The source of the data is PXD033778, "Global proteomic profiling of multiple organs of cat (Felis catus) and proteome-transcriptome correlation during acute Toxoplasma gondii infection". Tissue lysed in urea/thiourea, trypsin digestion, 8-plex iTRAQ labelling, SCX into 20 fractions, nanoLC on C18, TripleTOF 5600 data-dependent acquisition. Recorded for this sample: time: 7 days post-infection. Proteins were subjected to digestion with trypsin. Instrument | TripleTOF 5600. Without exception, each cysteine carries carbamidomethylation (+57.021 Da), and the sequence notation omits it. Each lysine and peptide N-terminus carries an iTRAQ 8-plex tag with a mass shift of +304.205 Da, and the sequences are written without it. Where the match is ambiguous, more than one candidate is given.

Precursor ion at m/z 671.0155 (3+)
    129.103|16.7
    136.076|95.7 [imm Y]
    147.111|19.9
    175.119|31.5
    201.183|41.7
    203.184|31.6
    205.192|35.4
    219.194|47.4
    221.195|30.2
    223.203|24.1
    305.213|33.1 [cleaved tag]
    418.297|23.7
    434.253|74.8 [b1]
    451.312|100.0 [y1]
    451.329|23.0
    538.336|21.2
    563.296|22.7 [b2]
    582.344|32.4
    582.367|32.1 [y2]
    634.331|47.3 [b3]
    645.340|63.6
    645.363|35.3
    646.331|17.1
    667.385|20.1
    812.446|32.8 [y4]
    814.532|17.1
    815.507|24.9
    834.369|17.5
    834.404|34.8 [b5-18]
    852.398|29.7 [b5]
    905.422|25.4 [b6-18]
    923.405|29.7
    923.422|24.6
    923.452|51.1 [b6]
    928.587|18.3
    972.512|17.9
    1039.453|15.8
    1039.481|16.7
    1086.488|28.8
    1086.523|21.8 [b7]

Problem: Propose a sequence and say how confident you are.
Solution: EEAMSAYITEMK, 99%

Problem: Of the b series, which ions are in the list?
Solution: b1, b2, b3, b5, b6 and b7.